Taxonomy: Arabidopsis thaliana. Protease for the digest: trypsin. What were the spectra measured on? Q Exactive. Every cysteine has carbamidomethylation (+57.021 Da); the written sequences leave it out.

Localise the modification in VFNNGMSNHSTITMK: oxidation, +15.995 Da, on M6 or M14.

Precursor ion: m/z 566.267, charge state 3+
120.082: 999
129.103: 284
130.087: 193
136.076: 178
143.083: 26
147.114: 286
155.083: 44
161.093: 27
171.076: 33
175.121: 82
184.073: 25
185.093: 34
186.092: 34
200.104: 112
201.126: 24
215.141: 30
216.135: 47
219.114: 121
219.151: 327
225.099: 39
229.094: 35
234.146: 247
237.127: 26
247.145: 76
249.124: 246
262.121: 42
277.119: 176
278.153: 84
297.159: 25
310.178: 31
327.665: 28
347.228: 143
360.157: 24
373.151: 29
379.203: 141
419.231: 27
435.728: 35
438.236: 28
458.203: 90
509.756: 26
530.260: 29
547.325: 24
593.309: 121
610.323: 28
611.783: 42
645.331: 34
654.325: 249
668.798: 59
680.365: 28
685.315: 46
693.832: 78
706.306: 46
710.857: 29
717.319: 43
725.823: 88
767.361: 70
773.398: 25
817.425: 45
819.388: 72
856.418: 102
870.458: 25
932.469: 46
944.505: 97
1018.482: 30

Judged by y2 at 278.153, y3 at 379.203 and y7 at 817.425, the fit is to M6 and not to M14. The peptide is VFNNGM(ox)SNHSTITMK; the site is M6.

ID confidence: 0.99
Peak labels: {"imm(F)": 120.08, "a2": 219.15, "y1": 147.11, "y1-H2O": 129.10, "y1-NH3": 130.09, "y3": 379.20, "b4-NH3": 458.20, "y13++": 725.82, "y2": 278.15, "b2": 247.15, "y12++": 668.80, "y7": 817.43, "y13-NH3++": 717.32, "y11++": 611.78, "int FN": 262.12, "int HS": 225.10, "int NN": 229.09, "int TI": 215.14, "y9": 1018.48, "y6": 680.37, "y9++": 509.76}